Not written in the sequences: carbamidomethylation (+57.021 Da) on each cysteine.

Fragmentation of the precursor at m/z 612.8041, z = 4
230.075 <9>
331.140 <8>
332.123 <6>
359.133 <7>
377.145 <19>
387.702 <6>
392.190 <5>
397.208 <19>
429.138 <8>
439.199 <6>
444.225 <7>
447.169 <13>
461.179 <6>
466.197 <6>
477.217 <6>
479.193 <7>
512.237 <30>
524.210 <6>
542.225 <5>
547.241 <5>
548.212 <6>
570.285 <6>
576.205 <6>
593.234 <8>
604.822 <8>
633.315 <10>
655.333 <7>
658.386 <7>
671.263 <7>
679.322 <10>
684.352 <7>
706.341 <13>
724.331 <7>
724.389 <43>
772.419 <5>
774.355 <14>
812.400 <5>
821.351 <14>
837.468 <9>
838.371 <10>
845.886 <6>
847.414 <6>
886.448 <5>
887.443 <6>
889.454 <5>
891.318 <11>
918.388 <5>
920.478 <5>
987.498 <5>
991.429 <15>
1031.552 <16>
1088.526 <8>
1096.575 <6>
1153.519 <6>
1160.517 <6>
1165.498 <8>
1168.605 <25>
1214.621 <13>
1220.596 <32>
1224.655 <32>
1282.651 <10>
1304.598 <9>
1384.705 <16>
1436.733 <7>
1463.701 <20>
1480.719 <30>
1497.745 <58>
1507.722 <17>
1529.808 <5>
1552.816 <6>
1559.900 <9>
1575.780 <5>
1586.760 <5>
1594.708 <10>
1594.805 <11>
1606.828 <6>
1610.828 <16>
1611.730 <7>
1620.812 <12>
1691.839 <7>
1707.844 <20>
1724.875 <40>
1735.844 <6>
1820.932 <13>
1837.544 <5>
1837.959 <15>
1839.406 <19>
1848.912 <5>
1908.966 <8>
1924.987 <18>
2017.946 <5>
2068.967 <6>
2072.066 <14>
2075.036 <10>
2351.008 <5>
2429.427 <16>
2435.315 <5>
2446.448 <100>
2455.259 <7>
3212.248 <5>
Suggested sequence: FN(+0.98)NFSLNLNTNHGHILVDYSK (confidence 0.75); or FNN(+0.98)FSLNLNTNHGHILVDYSK (confidence 0.25)
Positional isomers that this scan does not fully resolve.
Identified fragments, taking the likeliest candidate: y(13) 1497.745, y(6) 724.389, y(15) 1724.875, y(13)-NH3 1480.719, y(4) 512.237, y(10) 1168.605, y(15)-NH3 1707.844, b(3) 377.145, y(3) 397.208, y(17) 1924.987, y(14) 1610.828, y(9) 1031.552, y(16) 1837.959, y(18) 2072.066, b(7)-NH3 821.351, y(16)-NH3 1820.932, y(11) 1282.651, b(14)-NH3 1594.708, y(11)-NH3++ 633.315, b(7) 838.371, y(7) 837.468, b(5)-H2O 593.234, b(6) 724.331, b(14) 1611.730, b(3)-H2O 359.133, b(4) 524.210

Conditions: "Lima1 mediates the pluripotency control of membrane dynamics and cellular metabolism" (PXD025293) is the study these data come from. Source organism: Mus musculus. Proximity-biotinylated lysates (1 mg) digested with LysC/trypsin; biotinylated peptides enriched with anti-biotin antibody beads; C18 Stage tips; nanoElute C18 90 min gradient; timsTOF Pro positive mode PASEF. Conditions of this sample: treatment: proximity-dependent biotinylation of Lima1 interactors; extract: anti-biotin antibody enrichment of biotinylated peptides. Enzyme: trypsin. Instrument: timsTOF Pro. Where isotope peaks gave a fragment's charge, it was converted to its singly charged m/z.